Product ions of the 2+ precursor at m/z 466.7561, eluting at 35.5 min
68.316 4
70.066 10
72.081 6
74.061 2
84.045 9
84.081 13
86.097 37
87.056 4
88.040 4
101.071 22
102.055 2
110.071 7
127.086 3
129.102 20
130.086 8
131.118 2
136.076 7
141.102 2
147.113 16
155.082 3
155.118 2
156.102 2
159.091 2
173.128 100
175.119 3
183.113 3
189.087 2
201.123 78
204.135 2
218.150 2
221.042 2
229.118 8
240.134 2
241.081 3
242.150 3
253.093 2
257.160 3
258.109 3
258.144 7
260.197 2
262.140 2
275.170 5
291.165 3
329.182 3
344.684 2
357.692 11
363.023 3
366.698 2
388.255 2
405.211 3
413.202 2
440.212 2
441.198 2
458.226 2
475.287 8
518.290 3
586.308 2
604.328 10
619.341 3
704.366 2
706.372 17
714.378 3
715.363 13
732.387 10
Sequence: SLQESLQK
Confidence: almost certain
Mass error: +0.2 ppm; Bonds covered: 6 of 7; Protein: Rho-associated protein kinase 1 (ROCK1, Q13464); Location: 423-430; Stretches of unproven order: S1-L2
Marked peaks: immonium E-H2O = 84.05, immonium K-NH3 = 84.08, immonium L/I = 86.10, immonium Q = 101.07, immonium E = 102.06, y1-H2O = 129.10, y1-NH3 = 130.09, y1 = 147.11, a2 = 173.13, b2-H2O = 183.11, b2 = 201.12, int LQ = 242.15, y2-H2O = 257.16, int QE = 258.11, y2-NH3 = 258.14, y2 = 275.17, b3 = 329.18, y6-H2O++ = 357.69, y6++ = 366.70, y3 = 388.26, b4-H2O = 440.21, b4-NH3 = 441.20, b4 = 458.23, y4 = 475.29, y5 = 604.33, y6-H2O = 714.38, y6-NH3 = 715.36, y6 = 732.39
Probably co-isolated: DISTLNSGK (2+), giving y2 = 204.14, b2 = 229.12, y3 = 291.17, y4 = 405.21, y5 = 518.29, y6 = 619.34, y7 = 706.37

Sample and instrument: The biological material was derived from Homo sapiens. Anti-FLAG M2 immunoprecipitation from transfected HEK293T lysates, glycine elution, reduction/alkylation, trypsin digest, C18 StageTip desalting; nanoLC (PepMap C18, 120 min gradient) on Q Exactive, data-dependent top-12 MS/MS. The sample: strain: HEK293T; material: cells (anti-FLAG immunoprecipitate); time: 48 h after transfection. The peptides come from proteins digested with trypsin. The peptide ions were fragmented by HCD; the mass spectrometer was Q Exactive.